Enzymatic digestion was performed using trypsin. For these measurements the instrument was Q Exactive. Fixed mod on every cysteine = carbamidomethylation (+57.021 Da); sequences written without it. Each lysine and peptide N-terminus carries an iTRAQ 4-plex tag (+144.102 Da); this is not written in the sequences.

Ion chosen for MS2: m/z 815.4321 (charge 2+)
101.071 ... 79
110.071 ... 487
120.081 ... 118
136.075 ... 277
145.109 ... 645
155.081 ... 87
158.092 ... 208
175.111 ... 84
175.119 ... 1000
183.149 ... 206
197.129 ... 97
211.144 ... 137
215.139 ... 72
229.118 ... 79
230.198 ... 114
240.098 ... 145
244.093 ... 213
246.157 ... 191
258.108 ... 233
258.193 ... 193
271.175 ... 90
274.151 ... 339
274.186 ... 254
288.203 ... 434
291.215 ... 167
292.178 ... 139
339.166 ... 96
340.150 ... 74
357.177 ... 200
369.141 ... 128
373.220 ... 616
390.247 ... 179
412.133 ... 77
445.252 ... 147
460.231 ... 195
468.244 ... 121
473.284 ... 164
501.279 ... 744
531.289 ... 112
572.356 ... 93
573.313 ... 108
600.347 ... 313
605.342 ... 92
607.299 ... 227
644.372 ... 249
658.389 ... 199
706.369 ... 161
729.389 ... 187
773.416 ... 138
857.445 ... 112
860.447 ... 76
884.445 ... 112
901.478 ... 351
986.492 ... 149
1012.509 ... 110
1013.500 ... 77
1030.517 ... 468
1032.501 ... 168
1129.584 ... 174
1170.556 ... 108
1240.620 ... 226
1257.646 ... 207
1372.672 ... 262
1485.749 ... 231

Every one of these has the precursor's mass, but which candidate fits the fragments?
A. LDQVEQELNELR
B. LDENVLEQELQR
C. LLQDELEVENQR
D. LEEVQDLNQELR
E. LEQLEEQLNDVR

Best fit: A
For the b and y ions, the match counts are 17 for A, 5 for B, 3 for C, 4 for D and 4 for E.

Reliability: secure
Fragment annotation: y1 = 175.119 | y2 = 288.203 | y4 = 531.289 | y5 = 644.372 | y6 = 773.416 | y7 = 901.478 | y8 = 1030.517 | y9 = 1129.584 | y10 = 1257.646 | y11 = 1372.672 | b1 = 258.193 | b2 = 373.220 | b3 = 501.279 | b4 = 600.347 | b5 = 729.389 | b6 = 857.445 | b7 = 986.492 | y1-NH3 = 158.092 | y2-NH3 = 271.175 | y7-NH3 = 884.445 | y8-H2O = 1012.509 | y10-NH3 = 1240.620 | a1 = 230.198 | a3 = 473.284 | a4 = 572.356 | internal VE = 229.118 | internal EQ-H2O = 240.098 | internal DQ = 244.093 | internal EQ = 258.108 | internal QVE-H2O = 339.166 | internal QVE = 357.177 | imm. Q = 101.071 | intact tag = 145.109